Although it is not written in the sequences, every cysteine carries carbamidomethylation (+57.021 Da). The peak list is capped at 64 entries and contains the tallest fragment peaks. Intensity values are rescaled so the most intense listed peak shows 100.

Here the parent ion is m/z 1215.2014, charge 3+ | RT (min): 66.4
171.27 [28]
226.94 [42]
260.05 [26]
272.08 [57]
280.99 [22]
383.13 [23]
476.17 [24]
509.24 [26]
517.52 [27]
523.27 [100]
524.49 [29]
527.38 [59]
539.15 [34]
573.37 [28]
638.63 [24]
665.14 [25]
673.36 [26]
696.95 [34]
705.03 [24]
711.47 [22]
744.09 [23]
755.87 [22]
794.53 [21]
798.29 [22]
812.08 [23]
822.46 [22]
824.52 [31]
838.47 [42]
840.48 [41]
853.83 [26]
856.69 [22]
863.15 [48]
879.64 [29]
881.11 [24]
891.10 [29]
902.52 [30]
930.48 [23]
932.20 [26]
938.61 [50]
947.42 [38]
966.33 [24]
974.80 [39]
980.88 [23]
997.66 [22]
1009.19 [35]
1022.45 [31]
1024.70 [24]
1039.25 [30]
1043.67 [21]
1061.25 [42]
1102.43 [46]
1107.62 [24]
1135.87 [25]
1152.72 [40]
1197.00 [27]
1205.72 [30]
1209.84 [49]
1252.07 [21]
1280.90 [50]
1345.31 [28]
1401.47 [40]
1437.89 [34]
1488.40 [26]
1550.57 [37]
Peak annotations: 171.27 b2, 272.08 b3, 523.27 y4, 705.03 y13++, 794.53 y7, 1061.25 b21++, 1252.07 y23++, 1280.90 y24++, 1345.31 y25++, 1401.47 y26++, 1550.57 y29++
Candidate: GLTGTDPEAIEGDSTFEGDVEN[Deamidated]ETTPEGGVDPNHR [0.70]
Precursor neutral mass: 3642.582 Da

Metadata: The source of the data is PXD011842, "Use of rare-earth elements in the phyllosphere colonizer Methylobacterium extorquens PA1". Derived from Methylorubrum extorquens PA1. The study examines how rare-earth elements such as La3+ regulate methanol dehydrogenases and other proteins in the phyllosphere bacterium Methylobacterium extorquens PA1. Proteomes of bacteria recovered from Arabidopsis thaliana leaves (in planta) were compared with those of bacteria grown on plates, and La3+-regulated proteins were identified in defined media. Experimental condition: strain: PA1; material: bacterial cells; setting: in planta (Arabidopsis thaliana phyllosphere). enzyme=trypsin. Data were collected with HCD fragmentation on Orbitrap Fusion. Fragment tolerance: 0.5 m/z.